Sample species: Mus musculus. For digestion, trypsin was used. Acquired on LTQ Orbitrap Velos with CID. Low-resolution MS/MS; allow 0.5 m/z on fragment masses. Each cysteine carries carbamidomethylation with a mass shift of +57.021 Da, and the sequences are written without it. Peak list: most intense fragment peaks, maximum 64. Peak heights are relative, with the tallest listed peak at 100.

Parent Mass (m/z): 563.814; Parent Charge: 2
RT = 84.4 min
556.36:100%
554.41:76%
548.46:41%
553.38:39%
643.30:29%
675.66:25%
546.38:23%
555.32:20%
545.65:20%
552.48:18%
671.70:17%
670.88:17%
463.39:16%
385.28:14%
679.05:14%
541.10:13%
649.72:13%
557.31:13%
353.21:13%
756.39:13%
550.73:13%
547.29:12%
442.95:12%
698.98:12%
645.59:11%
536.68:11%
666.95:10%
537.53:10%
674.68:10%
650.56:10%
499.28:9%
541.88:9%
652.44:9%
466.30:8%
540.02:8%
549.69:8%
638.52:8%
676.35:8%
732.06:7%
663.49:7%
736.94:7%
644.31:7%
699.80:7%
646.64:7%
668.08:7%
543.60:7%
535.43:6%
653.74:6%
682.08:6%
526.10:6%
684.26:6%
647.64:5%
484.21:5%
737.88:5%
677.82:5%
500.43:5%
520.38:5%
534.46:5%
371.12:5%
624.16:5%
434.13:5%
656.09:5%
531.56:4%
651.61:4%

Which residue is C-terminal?
Arginine, written R.

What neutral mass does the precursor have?
1125.613 Da, obtained as 2 × (m/z − 1.00728).

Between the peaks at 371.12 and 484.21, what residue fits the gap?
Measured gap 113.09 versus residue mass 113.08: a match to leucine or isoleucine (L/I).

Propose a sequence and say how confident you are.
* ELQLSGNPLR - 0.99

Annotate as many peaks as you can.
y5 at 556.36, b5-H2O at 553.38, y6 at 643.30, y3 at 385.28, y5 iso1 at 557.31, b3-H2O at 353.21, y7 at 756.39, y8++ at 442.95, y4 at 499.28, b4-H2O at 466.30, y6 iso1 at 644.31, b4 at 484.21, b3 at 371.12